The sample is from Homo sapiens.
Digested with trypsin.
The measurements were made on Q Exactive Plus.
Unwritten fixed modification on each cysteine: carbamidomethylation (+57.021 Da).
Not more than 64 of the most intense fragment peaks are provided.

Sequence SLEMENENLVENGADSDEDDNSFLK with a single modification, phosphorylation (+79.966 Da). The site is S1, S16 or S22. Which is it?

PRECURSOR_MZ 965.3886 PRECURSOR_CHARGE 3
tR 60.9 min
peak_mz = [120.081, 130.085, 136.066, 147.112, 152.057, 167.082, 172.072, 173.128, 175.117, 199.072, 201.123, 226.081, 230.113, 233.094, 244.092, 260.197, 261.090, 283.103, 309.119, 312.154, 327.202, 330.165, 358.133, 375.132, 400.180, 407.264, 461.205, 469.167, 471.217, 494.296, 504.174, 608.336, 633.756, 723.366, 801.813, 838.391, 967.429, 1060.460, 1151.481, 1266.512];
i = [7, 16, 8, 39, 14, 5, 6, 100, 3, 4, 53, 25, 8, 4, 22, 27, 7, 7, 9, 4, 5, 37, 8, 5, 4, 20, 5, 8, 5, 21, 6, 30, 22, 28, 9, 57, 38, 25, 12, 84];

The modified site is S16, giving SLEMENENLVENGADS[Phospho]DEDDNSFLK. Placement on S16 fits y5 at 608.336, y7 at 838.391 and y8 at 967.429; placement on S22 does not. Checked against b2 at 201.123, b3 at 330.165 and b9 at 1060.460: S16 fits, no fit for S1.

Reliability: 99%
Identified fragments:
* 147.11 = y1
* 260.20 = y2
* 407.26 = y3
* 494.30 = y4
* 608.34 = y5
* 723.37 = y6
* 838.39 = y7
* 967.43 = y8
* 201.12 = b2
* 330.17 = b3
* 461.21 = b4
* 1060.46 = b9
* 130.09 = y1-17
* 1151.48 = y10-98
* 1266.51 = y11-98
* 633.76 = y11-98(2+)
* 312.15 = b3-18
* 173.13 = a2
* 172.07 = internal NG
* 226.08 = internal EN-18
* 233.09 = internal EM-28
* 244.09 = internal EN
* 261.09 = internal EM
* 327.20 = internal NLV
* 358.13 = internal NEN
* 375.13 = internal MEN
* 400.18 = internal VENG
* 471.22 = internal NENL
* 504.17 = internal EMEN
* 120.08 = imm F